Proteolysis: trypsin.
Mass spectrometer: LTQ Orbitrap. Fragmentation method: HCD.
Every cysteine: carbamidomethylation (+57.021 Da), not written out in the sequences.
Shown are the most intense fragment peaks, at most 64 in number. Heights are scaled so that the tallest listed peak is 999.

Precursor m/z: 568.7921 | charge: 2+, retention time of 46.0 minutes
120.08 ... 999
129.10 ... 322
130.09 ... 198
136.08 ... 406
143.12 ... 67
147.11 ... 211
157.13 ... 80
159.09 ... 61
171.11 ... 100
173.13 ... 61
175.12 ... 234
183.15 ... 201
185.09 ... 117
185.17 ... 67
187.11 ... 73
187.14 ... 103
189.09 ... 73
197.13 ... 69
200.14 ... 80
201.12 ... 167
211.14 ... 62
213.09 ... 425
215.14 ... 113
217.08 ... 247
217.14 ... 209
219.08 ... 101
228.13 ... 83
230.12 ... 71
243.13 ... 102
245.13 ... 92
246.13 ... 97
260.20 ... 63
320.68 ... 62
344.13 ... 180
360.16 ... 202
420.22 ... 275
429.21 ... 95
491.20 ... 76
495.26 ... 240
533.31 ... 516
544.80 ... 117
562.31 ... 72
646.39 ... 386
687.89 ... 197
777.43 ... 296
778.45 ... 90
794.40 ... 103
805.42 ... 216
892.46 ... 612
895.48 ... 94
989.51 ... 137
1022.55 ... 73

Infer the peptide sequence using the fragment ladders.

Precursor (2+) at m/z 568.7921: neutral mass 1135.570 Da.

From a start of water plus a proton (19.018), the y ions read from the C-terminal end:
y1 175.12: +156.10 = R
y ion 420.22: +245.10 = possibly M + N (order not shown)
y ion 533.31: +113.09 = L/I
y ion 646.39: +113.08 = L/I
y ion 777.43: +131.04 = M
y ion 892.46: +115.03 = D
y ion 989.51: +97.05 = P
Delta (MH+ - last y): 147.07 = F

Here is the b series, read from the N-terminus and starting from a proton (1.007):
b2 245.13: +244.12 = possibly F + P, or L/I + M (order not shown)
b3 360.16: +115.03 = D
b4 491.20: +131.04 = M

These steps get as far as FPDMLL[245.10 Da]R, leaving the gaps open. L stands for leucine or isoleucine, which have the same mass.

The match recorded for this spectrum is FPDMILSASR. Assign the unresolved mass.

The gap of 245.10 is SAS, calculated 245.101.
Peptide mass: 1135.570 Da (calculated).

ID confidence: 99%
Annotation:
imm F 120.08
internal LS-CO 173.13
y1+ 175.12
internal PD-CO 185.09
internal LS 201.12
internal PD 213.09
a2+ 217.14
b2+ 245.13
internal PDM 344.13
b3+ 360.16
y4+ 420.22
b4+ 491.20
y9++ 495.26
y5+ 533.31
y6+ 646.39
y7+ 777.43
y8+ 892.46
y9+ 989.51